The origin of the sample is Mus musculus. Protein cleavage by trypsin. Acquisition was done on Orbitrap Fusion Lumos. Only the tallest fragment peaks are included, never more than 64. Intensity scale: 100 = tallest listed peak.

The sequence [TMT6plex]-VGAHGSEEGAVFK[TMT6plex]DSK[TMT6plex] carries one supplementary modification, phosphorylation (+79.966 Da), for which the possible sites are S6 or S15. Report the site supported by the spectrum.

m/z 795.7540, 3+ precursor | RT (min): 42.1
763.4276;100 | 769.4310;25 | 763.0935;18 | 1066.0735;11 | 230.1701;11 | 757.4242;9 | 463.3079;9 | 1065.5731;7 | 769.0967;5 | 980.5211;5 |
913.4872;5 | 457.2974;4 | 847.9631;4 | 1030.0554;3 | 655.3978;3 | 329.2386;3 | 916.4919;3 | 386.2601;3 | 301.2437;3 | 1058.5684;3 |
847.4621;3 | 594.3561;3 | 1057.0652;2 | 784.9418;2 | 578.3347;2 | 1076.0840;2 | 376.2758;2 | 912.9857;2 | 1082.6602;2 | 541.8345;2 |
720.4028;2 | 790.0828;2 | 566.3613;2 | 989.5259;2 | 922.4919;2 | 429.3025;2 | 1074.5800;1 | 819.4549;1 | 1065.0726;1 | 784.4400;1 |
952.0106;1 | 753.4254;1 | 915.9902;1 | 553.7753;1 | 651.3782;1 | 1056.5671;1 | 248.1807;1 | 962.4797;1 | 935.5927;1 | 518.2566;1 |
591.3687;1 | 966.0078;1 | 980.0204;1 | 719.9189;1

It is S6, and not S15, that fits y2 at 463.3079, y3 at 578.3347 and y8^2+ at 655.3978. S6 bears the modification, and the peptide is [TMT6plex]-VGAHGS[Phospho]EEGAVFK[TMT6plex]DSK[TMT6plex].

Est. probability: 0.99
Marked peaks:
whole tag: 230.1701
a1: 301.2437
b1: 329.2386
y1: 376.2758
b2: 386.2601
a3: 429.3025
b3: 457.2974
y2: 463.3079
b9-H3PO4^2+: 518.2566
y5^2+: 541.8345
b10-H3PO4^2+: 553.7753
a4: 566.3613
y3: 578.3347
y6^2+: 591.3687
b4: 594.3561
b5: 651.3782
y8^2+: 655.3978
y9^2+: 719.9189
b6-H3PO4: 720.4028
p-H3PO4^3+: 763.0935
y10^2+: 784.4400
y10^2+ M+1: 784.9418
p-NH3^3+: 790.0828
y12-H3PO4^2+: 847.4621
y12-H3PO4^2+ M+1: 847.9631
b14-H3PO4^2+: 912.9857
y13-H3PO4^2+: 915.9902
y13-H3PO4^2+ M+1: 916.4919
y4: 935.5927
y15-H3PO4^2+: 980.0204
y5: 1082.6602